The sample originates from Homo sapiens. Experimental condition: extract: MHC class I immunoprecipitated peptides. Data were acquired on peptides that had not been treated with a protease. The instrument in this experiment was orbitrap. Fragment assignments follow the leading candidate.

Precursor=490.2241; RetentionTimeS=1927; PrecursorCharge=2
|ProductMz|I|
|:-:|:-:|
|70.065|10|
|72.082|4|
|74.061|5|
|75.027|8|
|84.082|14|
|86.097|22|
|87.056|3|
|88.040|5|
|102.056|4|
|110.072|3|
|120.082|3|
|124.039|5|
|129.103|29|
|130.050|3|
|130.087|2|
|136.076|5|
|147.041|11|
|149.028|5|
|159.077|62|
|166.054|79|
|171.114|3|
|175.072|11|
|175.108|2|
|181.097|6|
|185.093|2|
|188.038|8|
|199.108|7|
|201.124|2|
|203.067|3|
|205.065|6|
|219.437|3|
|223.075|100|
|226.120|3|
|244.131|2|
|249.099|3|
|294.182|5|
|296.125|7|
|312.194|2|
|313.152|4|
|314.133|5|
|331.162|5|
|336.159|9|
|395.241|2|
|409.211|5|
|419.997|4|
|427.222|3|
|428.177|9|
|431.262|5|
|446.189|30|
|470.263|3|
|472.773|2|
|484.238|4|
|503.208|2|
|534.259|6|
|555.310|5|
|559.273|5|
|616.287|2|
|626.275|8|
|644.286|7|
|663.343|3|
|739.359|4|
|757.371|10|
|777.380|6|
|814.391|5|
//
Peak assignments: y1 +M(ox) at 166.054; y2 +G at 223.075; y3 +L at 336.159; y5 +PT at 534.259; y7 +KD at 777.380; b2 +DS at 203.067; b3 +K at 331.162; b4 +D at 446.189; b6 +PT at 644.286; b7 +L at 757.371; b8 +G at 814.391; y1-CH4SO at 102.056; y2-CH4SO at 159.077; y2-H2O at 205.065; y5-CH4SO at 470.263; b3-H2O at 313.152; b3-NH3 at 314.133; b4-H2O at 428.177; b6-H2O at 626.275; b7-H2O at 739.359; a1 at 88.040; a2 at 175.072; internal LG at 171.114; internal PT-H2O at 181.097; internal PT at 199.108; internal KD at 244.131; internal PTL-H2O at 294.182; internal PTL at 312.194; internal DPTL at 427.222; P immonium at 70.065; T immonium at 74.061; K-NH3 immonium at 84.082; L/I immonium at 86.097
Sequences that fit:
  DSKDPTLGM(ox) (99%)
Modified residues: oxidation on M9
Precursor mass error: +0.9 ppm
Taxon: Homo sapiens